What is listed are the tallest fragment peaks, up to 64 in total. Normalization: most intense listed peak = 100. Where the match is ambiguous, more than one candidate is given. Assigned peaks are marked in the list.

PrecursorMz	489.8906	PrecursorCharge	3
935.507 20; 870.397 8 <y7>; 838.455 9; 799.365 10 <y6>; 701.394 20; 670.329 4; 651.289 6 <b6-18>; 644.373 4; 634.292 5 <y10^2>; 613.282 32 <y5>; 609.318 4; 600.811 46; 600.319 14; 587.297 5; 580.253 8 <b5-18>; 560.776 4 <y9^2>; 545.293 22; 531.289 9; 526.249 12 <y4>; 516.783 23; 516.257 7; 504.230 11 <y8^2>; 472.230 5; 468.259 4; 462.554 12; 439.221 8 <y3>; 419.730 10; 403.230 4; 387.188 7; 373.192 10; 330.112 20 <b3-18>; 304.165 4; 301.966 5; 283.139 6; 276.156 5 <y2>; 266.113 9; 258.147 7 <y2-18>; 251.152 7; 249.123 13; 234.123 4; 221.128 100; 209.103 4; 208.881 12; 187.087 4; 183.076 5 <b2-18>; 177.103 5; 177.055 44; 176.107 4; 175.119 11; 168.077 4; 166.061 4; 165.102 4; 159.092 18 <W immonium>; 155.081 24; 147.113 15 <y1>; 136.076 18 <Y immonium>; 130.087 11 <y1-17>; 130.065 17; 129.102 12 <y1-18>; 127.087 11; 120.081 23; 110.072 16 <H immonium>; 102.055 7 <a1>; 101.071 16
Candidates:
1. EAM[+15.9949]IHAWSSYEK | near certain, 99%
Mods: oxidation on M3 | Formula: C65H94N16O21S | Backbone bonds with an ion: 10 of 11 | From protein: Mannosyl-oligosaccharide 1,2-alpha-mannosidase MNS1 (MNS1, Q9C512) | Precursor neutral mass: 1466.650 Da
Likely co-fragmented peptide: TFQGPPHGIQVER [z=3] - y1 175.119, b2 249.123, y3 403.230, y4 531.289, y5 644.373, y6 701.394, y7 838.455, y8 935.507

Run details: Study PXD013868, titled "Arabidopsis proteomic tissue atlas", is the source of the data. The specimen is from Arabidopsis thaliana. Sample conditions: strain: Columbia-0; genotype: wild type. The enzyme used for digestion was trypsin. Fragmentation was carried out by HCD, with Q Exactive HF as the instrument.